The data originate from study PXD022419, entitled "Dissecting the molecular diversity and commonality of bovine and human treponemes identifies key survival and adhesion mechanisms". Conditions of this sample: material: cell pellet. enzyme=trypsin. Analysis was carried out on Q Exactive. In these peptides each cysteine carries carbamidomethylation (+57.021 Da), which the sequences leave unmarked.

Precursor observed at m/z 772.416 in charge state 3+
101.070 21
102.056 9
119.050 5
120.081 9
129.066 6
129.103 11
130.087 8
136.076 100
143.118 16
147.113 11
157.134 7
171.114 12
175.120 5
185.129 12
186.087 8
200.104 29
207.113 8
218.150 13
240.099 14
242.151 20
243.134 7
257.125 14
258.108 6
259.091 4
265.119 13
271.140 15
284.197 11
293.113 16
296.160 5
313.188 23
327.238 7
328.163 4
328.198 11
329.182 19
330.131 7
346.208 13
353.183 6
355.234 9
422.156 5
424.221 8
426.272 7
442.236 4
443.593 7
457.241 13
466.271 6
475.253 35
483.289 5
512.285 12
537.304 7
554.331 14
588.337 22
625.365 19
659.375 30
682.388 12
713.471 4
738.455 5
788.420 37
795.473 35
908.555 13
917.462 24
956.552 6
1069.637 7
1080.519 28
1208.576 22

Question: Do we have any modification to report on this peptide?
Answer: Nope.

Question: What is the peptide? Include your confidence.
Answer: IGIAAQALGIAQGAYEEALEQAK
Est. probability: 99%

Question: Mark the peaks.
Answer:
147.11,y1
218.15,y2
346.21,y3
475.25,y4
588.34,y5
659.38,y6
788.42,y7
917.46,y8
1080.52,y9
1208.58,y11
171.11,b2
284.20,b3
355.23,b4
426.27,b5
554.33,b6
625.37,b7
738.46,b8
795.47,b9
908.56,b10
129.10,y1-H2O
130.09,y1-NH3
328.20,y3-H2O
329.18,y3-NH3
457.24,y4-H2O
537.30,b6-NH3
143.12,a2
327.24,a4
129.07,internal GA
157.13,internal IA-CO
185.13,internal IA
186.09,internal QG
200.10,internal AQ
240.10,internal EQ-H2O
242.15,internal GIA
243.13,internal LE
257.13,internal AQG
258.11,internal EQ
259.09,internal EE
265.12,internal YE-CO
271.14,internal AAQ
293.11,internal YE
313.19,internal QAL
328.16,internal AQGA
330.13,internal EEA
422.16,internal YEE
101.07,immonium Q
102.06,immonium E
136.08,immonium Y

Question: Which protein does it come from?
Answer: Cyclohex-1-ene-1-carbonyl-CoA dehydrogenase (FUT82_13575, A0A0B7GZ80, Treponema phagedenis), residues 244 to 266.